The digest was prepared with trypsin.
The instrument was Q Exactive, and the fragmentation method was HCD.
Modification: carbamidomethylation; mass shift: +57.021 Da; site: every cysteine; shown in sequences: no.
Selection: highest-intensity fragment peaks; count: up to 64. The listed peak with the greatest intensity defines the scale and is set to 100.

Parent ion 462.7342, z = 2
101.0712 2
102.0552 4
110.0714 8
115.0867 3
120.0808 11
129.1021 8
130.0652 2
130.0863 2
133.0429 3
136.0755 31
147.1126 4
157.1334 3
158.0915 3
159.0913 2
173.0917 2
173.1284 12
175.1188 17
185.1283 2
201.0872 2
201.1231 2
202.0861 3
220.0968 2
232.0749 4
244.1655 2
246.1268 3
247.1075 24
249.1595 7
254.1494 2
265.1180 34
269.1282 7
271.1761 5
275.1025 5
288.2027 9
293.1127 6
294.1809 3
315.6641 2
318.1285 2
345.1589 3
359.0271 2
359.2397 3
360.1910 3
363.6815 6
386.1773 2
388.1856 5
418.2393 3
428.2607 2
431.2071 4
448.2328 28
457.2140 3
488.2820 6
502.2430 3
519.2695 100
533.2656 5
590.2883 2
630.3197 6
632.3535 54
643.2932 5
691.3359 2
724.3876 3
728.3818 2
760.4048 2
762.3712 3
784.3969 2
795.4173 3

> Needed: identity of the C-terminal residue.
R, arginine.

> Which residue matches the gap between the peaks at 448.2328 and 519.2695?
The spacing comes out at 71.0367. That corresponds to alanine (A), residue mass 71.0371.

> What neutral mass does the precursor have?
The expression (m/z − 1.00728) × 2 evaluates to 923.454 Da.

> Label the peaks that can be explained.
y4 519.2695
y5 632.3535
a2 265.1180
imm Y 136.0755
y3 448.2328
y1 175.1188
y2 288.2027
b2 293.1127
y2-NH3 271.1761
b2-H2O 275.1025
b3-H2O 388.1856
a1 102.0552
y3-NH3 431.2071
internal AC 232.0749
y4-NH3 502.2430
y1-NH3 158.0915
internal IAC 345.1589
y6 795.4173
internal IA-CO 157.1334
imm C(cam) 133.0429
internal IA 185.1283

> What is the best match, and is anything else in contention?
EYIACLR 0.99